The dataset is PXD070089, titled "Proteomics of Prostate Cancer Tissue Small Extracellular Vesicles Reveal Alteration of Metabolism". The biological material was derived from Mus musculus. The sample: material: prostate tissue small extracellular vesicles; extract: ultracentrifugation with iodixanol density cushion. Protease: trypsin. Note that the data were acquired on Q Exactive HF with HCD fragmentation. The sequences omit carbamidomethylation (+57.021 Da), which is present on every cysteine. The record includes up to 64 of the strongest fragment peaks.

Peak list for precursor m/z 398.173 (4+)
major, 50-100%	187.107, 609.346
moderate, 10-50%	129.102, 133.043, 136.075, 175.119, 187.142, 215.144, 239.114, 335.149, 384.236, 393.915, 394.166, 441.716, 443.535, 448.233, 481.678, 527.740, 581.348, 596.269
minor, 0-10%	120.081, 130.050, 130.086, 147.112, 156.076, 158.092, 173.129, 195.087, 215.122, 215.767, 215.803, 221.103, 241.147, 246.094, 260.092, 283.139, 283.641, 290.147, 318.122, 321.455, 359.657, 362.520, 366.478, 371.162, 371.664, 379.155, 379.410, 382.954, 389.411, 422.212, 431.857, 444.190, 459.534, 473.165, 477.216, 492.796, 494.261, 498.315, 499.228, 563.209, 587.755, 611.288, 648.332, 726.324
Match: CTHHGDRDYLCR
Match confidence: 0.99
Competing matches: -
Formula: C63H96N24O21S2; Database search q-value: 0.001; Protein: Mucin-2 (Fcgbpl1, E9PVG8); Organism: Mus musculus; Peptide ends: one end was not made by the enzyme; Order not shown by the fragments: D8-Y9
Explained peaks: {"y1": 175.119, "y2": 335.149, "y3": 448.233, "y5": 726.324, "y6^2+": 441.716, "y7^2+": 499.228, "y8^2+": 527.740, "y9^2+": 596.269, "y10^3+": 443.535, "y11^3+": 477.216, "y1-NH3": 158.092, "y2-NH3": 318.122, "y9-NH3^2+": 587.755, "b8-NH3^2+": 481.678, "b9-NH3^2+": 563.209, "a1": 133.043, "p-NH3^4+": 393.915, "Y immonium": 136.075, "p-NH3^4+ M+1": 394.166}